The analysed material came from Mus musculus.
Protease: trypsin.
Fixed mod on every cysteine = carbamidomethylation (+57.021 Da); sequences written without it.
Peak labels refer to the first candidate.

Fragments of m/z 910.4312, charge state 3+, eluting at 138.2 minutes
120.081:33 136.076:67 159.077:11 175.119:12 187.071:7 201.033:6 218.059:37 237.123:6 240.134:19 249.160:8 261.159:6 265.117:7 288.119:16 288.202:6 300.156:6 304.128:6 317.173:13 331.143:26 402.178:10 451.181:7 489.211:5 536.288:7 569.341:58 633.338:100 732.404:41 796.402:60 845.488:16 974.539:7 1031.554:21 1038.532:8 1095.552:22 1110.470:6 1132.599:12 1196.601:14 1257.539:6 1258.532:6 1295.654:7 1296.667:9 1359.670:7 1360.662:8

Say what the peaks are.
120.081 (Imm-F), 136.076 (Imm-Y), 159.077 (AS internal), 175.119 (y1), 187.071 (GE internal), 218.059 (b2), 237.123 (YT-CO internal), 261.159 (IF internal), 265.117 (YT internal), 288.119 (TGE internal), 288.202 (y2), 300.156 (GEL internal), 317.173 (y5 2+), 331.143 (b3), 402.178 (b4), 451.181 (YTGE internal), 489.211 (b5), 536.288 (y4), 569.341 (y5-CH4SO), 633.338 (y5), 732.404 (y6-CH4SO), 796.402 (y6), 845.488 (y7-CH4SO), 1031.554 (y9-CH4SO), 1038.532 (y8), 1095.552 (y9), 1110.470 (b10), 1132.599 (y10-CH4SO), 1196.601 (y10), 1257.539 (b11), 1258.532 (b11 iso1), 1359.670 (y11), 1360.662 (y11 iso1)

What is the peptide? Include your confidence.
GCLASSFNCIFLYTGELYPTM[+15.9949]IR
Match probability: 99%

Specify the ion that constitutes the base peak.
What appears at m/z 633.338 is y5, namely the last 5 residues (PTMIR), charge 1+.